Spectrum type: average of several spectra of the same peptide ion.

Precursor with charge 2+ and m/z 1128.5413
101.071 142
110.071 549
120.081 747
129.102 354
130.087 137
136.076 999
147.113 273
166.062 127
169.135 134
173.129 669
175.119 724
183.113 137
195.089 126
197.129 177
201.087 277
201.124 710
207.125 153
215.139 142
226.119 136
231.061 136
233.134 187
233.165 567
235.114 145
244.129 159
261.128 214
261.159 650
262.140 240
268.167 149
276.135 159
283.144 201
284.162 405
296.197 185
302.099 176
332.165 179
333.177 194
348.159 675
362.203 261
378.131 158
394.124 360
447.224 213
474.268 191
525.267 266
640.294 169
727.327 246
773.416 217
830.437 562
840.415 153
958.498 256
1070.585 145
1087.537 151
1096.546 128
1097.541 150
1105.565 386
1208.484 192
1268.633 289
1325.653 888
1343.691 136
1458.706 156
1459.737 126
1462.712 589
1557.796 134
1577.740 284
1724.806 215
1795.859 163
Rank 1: TVM(+15.99)LAFDHGYFQGPTTGLER
Assignment confidence: confident
Mods: oxidation on M3 | Calculated monoisotopic mass: 2255.0681 Da | Cleavages seen: 14 of 19 | Protein match: 3-hydroxy-5-phosphonooxypentane-2,4-dione thiolase (lsrF, P76143) | Species: Escherichia coli | Order not shown by the fragments: T1-V2, P14-T16, G17-E19
Fragment assignments:
- 101.071: immonium Q
- 110.071: immonium H
- 120.081: immonium F
- 136.076: immonium Y
- 173.129: a2
- 175.119: y1
- 183.113: b2-H2O
- 195.089: int. HG
- 201.124: b2
- 233.134: int. M(+15.99)L-CO
- 261.128: int. M(+15.99)L
- 276.135: int. FQ
- 283.144: int. QGP
- 284.162: b3-CH4SO
- 332.165: int. M(+15.99)LA
- 348.159: b3
- 447.224: int. LAFD
- 474.268: y4
- 773.416: y7
- 830.437: y8
- 958.498: y9
- 1087.537: b10-CH4SO
- 1096.546: parent-CH4SO²⁺
- 1105.565: y10
- 1268.633: y11
- 1325.653: y12
- 1462.712: y13
- 1577.740: y14
- 1724.806: y15
- 1795.859: y16

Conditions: Material from Escherichia coli was analysed. The experiment used HCD for fragmentation.